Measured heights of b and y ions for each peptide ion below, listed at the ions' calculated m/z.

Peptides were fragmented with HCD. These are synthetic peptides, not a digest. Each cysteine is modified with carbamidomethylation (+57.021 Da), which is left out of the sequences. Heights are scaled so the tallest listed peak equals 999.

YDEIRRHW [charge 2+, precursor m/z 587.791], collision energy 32
205.097 = 80 y1
279.098 = 140 b2
342.156 = 230 y2
384.225 = 360 y5(2+)
408.140 = 90 b3
417.217 = 180 b6(2+)
448.746 = 999 y6(2+)
485.746 = 679 b7(2+)
498.257 = 120 y3
677.325 = 50 b5
833.426 = 230 b6

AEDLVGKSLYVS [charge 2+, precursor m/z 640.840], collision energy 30
106.050 = 130 y1
201.087 = 420 b2
205.118 = 440 y2
316.114 = 999 b3
368.182 = 50 y3
377.211 = 470 y7(2+)
429.198 = 410 b4
528.266 = 260 b5
585.288 = 60 b6
696.393 = 80 y6
753.414 = 549 y7
800.415 = 80 b8
852.483 = 310 y8
913.499 = 330 b9
965.567 = 40 y9
1076.562 = 609 b10
1080.594 = 180 y10
1175.631 = 40 b11

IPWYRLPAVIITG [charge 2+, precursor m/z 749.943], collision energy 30
177.087 = 440 y2
211.144 = 100 b2
290.171 = 140 y3
397.223 = 30 b3
403.255 = 20 y4
499.285 = 140 b8(2+)
548.819 = 999 b9(2+)
605.361 = 470 b10(2+)
661.903 = 50 b11(2+)
670.413 = 20 y7
712.427 = 30 b12(2+)
716.388 = 60 b5
829.472 = 40 b6
939.599 = 10 y9
997.562 = 100 b8
1096.630 = 729 b9
1102.662 = 40 y10
1209.714 = 629 b10
1288.741 = 70 y11
1322.798 = 140 b11
1385.794 = 20 y12

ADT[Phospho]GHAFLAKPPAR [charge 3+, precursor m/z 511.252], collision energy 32
175.119 = 60 y1
187.071 = 40 b2
220.634 = 300 y4(2+)
246.156 = 10 y2
284.682 = 40 y5(2+)
343.209 = 220 y3
376.742 = 20 y7(2+)
440.262 = 999 y4
485.795 = 60 y9(2+)
554.325 = 80 y10(2+)
562.166 = 30 b5
568.357 = 110 y5
582.835 = 80 y11(2+)
633.203 = 40 b6
639.394 = 120 y6
673.342 = 50 y12(2+)
752.478 = 60 y7
780.271 = 60 b7
893.355 = 50 b8
899.546 = 50 y8
964.392 = 40 b9
970.583 = 50 y9

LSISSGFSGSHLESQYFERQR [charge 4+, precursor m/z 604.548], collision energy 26
201.123 = 370 b2
230.143 = 10 y3(2+)
314.207 = 10 b3
401.239 = 30 b4
546.266 = 20 y13(3+)
557.275 = 20 y8(2+)
575.276 = 80 y14(3+)
621.797 = 30 y9(2+)
624.299 = 60 y15(3+)
643.306 = 270 y16(3+)
672.317 = 500 y17(3+)
678.339 = 40 y10(2+)
695.336 = 100 b14(2+)
701.328 = 999 y18(3+)
739.022 = 260 y19(3+)
746.868 = 40 y11(2+)
768.033 = 150 y20(3+)
790.384 = 30 y12(2+)
818.895 = 130 y13(2+)
862.411 = 230 y14(2+)
935.945 = 70 y15(2+)
964.456 = 100 y16(2+)
1007.972 = 110 y17(2+)
1051.488 = 200 y18(2+)

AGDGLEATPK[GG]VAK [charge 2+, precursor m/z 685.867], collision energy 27
129.066 = 40 b2
147.113 = 80 y1
218.150 = 100 y2
244.093 = 50 b3
301.114 = 160 b4
317.218 = 60 y3
414.198 = 240 b5
535.814 = 20 y9(2+)
543.241 = 150 b6
564.325 = 60 y10(2+)
614.278 = 80 b7
621.838 = 80 y11(2+)
650.349 = 90 y12(2+)
656.409 = 609 y5
715.326 = 100 b8
757.457 = 430 y6
828.494 = 699 y7
957.536 = 999 y8
1054.516 = 30 b10
1070.620 = 120 y9
1127.642 = 50 y10
1153.585 = 50 b11
1224.622 = 40 b12

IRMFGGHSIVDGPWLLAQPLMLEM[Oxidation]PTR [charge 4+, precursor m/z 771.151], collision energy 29
175.119 = 50 y1
201.120 = 30 b3(2+)
270.192 = 10 b2
373.219 = 110 y3
400.205 = 20 b7(2+)
443.721 = 60 b8(2+)
447.215 = 10 y7(2+)
456.568 = 20 b13(3+)
500.263 = 20 b9(2+)
518.594 = 110 b14(3+)
520.255 = 100 y4
548.301 = 10 b4
549.797 = 30 b10(2+)
552.283 = 330 y9(2+)
556.289 = 110 b15(3+)
593.984 = 40 b16(3+)
605.323 = 10 b5
607.311 = 160 b11(2+)
616.312 = 20 y10(2+)
617.663 = 20 b17(3+)
635.822 = 270 b12(2+)
649.297 = 160 y5
662.344 = 10 b6
684.348 = 160 b13(2+)
692.700 = 20 b19(3+)
762.381 = 210 y6
777.388 = 999 b14(2+)
799.403 = 30 b7
826.427 = 20 y22(3+)
833.930 = 759 b15(2+)
886.435 = 30 b8
890.472 = 250 b16(2+)
893.422 = 200 y7
925.990 = 150 b17(2+)
990.020 = 130 b18(2+)
999.519 = 50 b9
1006.506 = 90 y8
1098.588 = 50 b10
1103.559 = 559 y9
1213.615 = 60 b11
1231.617 = 80 y10
1270.636 = 30 b12
1302.654 = 40 y11

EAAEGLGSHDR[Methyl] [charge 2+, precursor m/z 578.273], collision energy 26
189.135 = 130 y1
201.087 = 350 b2
272.124 = 170 b3
378.193 = 140 y7(2+)
401.167 = 140 b4
441.220 = 70 y3
442.715 = 210 y8(2+)
458.188 = 40 b5
478.233 = 659 y9(2+)
513.752 = 130 y10(2+)
528.253 = 170 y4
571.272 = 60 b6
585.274 = 999 y5
698.358 = 200 y6
755.379 = 709 y7
884.422 = 380 y8
955.459 = 240 y9
967.412 = 110 b10

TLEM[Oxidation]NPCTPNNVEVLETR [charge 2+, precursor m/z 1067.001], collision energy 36
175.119 = 230 y1
215.139 = 350 b2
276.167 = 669 y2
344.182 = 260 b3
405.209 = 200 y3
491.217 = 160 b4
518.293 = 300 y4
617.362 = 360 y5
746.404 = 290 y6
845.473 = 70 y7
959.516 = 90 y8
1170.611 = 999 y10
1271.659 = 180 y11
1528.742 = 290 y13

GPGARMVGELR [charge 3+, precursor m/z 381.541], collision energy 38
155.081 = 140 b2
175.119 = 589 y1
212.103 = 10 b3
288.203 = 829 y2
417.246 = 40 y3
430.742 = 20 y7(2+)
439.241 = 50 b5
466.261 = 80 y8(2+)
474.267 = 370 y4
494.771 = 999 y9(2+)
543.298 = 30 y10(2+)
573.336 = 240 y5
669.350 = 20 b7
704.376 = 250 y6

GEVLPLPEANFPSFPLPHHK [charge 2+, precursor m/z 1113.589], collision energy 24
187.071 = 20 b2
284.172 = 30 y2
286.140 = 300 b3
399.224 = 90 b4
496.277 = 60 b5
518.283 = 70 y4
609.361 = 110 b6
728.420 = 70 y6
809.412 = 360 y14(2+)
865.954 = 30 y15(2+)
875.489 = 20 y7
914.481 = 999 y16(2+)
971.023 = 240 y17(2+)
1020.536 = 80 b10
1040.536 = 40 b19(2+)
1059.573 = 140 y9
1167.604 = 60 b11
1206.642 = 30 y10
1320.685 = 40 y11
1391.722 = 50 y12
1498.758 = 30 b14
1520.765 = 20 y13
1617.817 = 320 y14
1708.895 = 20 b16
1730.901 = 20 y15
1827.954 = 310 y16

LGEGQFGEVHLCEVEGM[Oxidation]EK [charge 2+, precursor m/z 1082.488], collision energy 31
147.113 = 224 y1
171.113 = 265 b2
276.155 = 347 y2
300.155 = 163 b3
357.177 = 163 b4
423.191 = 306 y3
480.212 = 999 y4
485.235 = 285 b5
609.255 = 652 y5
624.273 = 61 y10(2+)
632.304 = 184 b6
689.325 = 102 b7
708.323 = 306 y6
728.830 = 61 b13(2+)
766.840 = 82 y13(2+)
818.368 = 265 b8
837.366 = 224 y7
840.374 = 204 y14(2+)
871.396 = 82 b16(2+)
904.403 = 82 y15(2+)
917.436 = 224 b9
932.914 = 306 y16(2+)
997.396 = 652 y8
1009.435 = 102 b18(2+)
1025.946 = 184 y18(2+)
1054.495 = 673 b10
1110.481 = 550 y9
1167.579 = 428 b11
1247.539 = 754 y10
1346.608 = 347 y11
1456.653 = 245 b13
1475.651 = 82 y12
1532.672 = 326 y13
1555.721 = 306 b14
1679.740 = 204 y14
1684.764 = 306 b15